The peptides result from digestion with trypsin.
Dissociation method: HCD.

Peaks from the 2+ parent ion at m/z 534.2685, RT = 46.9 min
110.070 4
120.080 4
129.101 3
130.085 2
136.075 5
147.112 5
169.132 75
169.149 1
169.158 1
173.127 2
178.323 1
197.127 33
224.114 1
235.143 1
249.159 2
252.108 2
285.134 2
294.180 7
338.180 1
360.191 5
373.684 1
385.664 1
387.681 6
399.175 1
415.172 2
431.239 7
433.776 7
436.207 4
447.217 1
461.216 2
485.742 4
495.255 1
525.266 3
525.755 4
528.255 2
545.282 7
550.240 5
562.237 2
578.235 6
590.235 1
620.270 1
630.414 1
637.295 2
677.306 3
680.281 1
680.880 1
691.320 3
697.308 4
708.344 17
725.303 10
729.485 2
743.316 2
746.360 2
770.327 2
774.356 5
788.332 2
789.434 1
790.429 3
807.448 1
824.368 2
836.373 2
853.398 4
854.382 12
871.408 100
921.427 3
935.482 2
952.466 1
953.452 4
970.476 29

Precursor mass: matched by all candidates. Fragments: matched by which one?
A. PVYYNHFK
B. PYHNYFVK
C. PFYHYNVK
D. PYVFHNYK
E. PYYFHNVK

A fits best. Counting the matched b and y ions gives 16 for A, 5 for B, 5 for C, 7 for D and 5 for E.

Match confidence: 0.99
Explained peaks: 147.112: y1 | 294.180: y2 | 431.239: y3 | 545.282: y4 | 708.344: y5 | 871.408: y6 | 436.207: y6++ | 970.476: y7 | 485.742: y7++ | 197.127: b2 | 360.191: b3 | 637.295: b5 | 774.356: b6 | 387.681: b6++ | 921.427: b7 | 461.216: b7++ | 129.101: y1-H2O | 130.085: y1-NH3 | 528.255: y4-NH3 | 691.320: y5-NH3 | 854.382: y6-NH3 | 953.452: y7-NH3 | 620.270: b5-NH3 | 169.132: a2 | 746.360: a6 | 525.266: prec-H2O++ | 525.755: prec-NH3++ | 224.114: int NH-CO | 252.108: int NH | 285.134: int HF | 399.175: int NHF | 415.172: int YNH | 562.237: int YNHF | 578.235: int YYNH | 110.070: Imm-H | 120.080: Imm-F | 136.075: Imm-Y